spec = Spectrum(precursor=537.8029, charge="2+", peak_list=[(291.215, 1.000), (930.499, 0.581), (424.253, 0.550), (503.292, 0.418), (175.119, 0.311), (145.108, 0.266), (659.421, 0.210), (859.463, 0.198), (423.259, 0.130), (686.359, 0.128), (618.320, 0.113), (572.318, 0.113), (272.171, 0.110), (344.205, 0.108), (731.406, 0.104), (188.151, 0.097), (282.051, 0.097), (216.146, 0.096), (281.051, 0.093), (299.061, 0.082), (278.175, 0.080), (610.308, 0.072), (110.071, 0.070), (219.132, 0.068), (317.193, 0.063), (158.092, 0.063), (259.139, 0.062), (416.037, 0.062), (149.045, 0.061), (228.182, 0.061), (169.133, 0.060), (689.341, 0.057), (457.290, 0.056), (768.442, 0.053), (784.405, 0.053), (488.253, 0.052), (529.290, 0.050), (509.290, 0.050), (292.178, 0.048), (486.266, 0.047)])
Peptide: [iTRAQ4plex]-AQIDNLTR (prob. 0.99)
Chemical formula: C42[13C]3H79N14[15N]O15 | Error: -3.6 ppm | Explained intensity: 37% | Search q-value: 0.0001 | Protein match: Desmoplakin (Dsp, E9Q557) | Location: 1405-1412 | Organism: Mus musculus | Order taken from the database: L6-T7
Peak annotations:
- y1, 175.119
- y4, 503.292
- y5, 618.320
- y6, 731.406
- y7, 859.463
- b1, 216.146
- b2, 344.205
- b3, 457.290
- b4, 572.318
- b5, 686.359
- y1-NH3, 158.092
- y2-NH3, 259.139
- y4-NH3, 486.266
- a1, 188.151
- prec-NH3++, 529.290
- intact tag, 145.108

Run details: Species: Mus musculus. Experimental condition: material: sperm; itraq mix: Cmtm4 knockout and wild type. The protease used was trypsin. Data were collected on Q Exactive.